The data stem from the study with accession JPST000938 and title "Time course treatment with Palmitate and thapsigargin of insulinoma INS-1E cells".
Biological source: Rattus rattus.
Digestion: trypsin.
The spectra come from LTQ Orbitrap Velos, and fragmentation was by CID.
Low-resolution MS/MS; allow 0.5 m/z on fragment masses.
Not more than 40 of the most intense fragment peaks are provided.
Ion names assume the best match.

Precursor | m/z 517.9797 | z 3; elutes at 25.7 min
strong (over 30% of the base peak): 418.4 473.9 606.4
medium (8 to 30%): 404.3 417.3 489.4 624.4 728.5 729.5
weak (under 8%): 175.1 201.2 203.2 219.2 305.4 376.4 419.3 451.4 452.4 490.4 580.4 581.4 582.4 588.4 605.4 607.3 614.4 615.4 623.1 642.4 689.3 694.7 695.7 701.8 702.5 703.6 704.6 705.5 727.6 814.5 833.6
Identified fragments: y1 175.1 | y4 833.6 | y4²⁺ 417.3 | y5²⁺ 473.9 | b3 606.4 | b3-H2O 588.4 | b3 isotope 607.3
Possible peptides:
1) [iTRAQ8plex]-SVDIPK[iTRAQ8plex]ER, probability 98%
Modified residues: an iTRAQ 8-plex tag on the N-terminus and an iTRAQ 8-plex tag on K6
Mass error: -4.4 ppm
Bond coverage: 3 of 7
Neutral mass: 1550.917 Da
Order taken from the database: S1-D3, P5-E7